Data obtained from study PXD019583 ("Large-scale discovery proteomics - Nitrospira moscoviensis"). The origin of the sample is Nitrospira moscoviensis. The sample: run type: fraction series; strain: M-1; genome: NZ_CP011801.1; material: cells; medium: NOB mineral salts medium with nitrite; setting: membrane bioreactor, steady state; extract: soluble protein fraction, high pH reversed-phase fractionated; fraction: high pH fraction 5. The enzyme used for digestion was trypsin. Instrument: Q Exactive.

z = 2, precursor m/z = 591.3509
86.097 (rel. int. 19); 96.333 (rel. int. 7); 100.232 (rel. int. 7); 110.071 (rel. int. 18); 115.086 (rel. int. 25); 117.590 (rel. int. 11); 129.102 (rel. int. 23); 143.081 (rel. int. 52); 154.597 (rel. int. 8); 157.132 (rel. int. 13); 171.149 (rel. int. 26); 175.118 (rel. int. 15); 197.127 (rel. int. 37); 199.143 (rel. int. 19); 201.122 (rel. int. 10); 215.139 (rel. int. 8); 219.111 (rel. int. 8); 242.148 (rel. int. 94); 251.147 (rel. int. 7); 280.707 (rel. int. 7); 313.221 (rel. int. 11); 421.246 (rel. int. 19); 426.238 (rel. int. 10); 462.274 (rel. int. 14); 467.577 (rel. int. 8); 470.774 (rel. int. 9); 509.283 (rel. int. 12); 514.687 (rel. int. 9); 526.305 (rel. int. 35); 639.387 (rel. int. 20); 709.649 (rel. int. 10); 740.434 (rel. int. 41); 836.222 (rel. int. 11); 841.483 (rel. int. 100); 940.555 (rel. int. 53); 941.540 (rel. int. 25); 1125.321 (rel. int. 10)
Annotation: 86.097 [L/I immonium], 110.071 [H immonium], 115.086 [a2+], 143.081 [b2+], 171.149 [int VV-CO], 175.118 [y1+], 197.127 [int TI-H2O], 199.143 [int VV], 201.122 [int VT], 215.139 [int TI], 242.148 [b3+], 251.147 [int IH], 421.246 [y7++], 462.274 [y8-NH3++], 470.774 [y8++], 509.283 [y4-NH3+], 526.305 [y4+], 639.387 [y5+], 740.434 [y6+], 841.483 [y7+], 940.555 [y8+]
Interpretation: AAVVTTIHTLR - very strong, 99%
PTMs: none
Precursor error: -4.7 ppm
Source protein: Methionine synthase (metH, A0A0K2GCU2)
Taxon: Nitrospira moscoviensis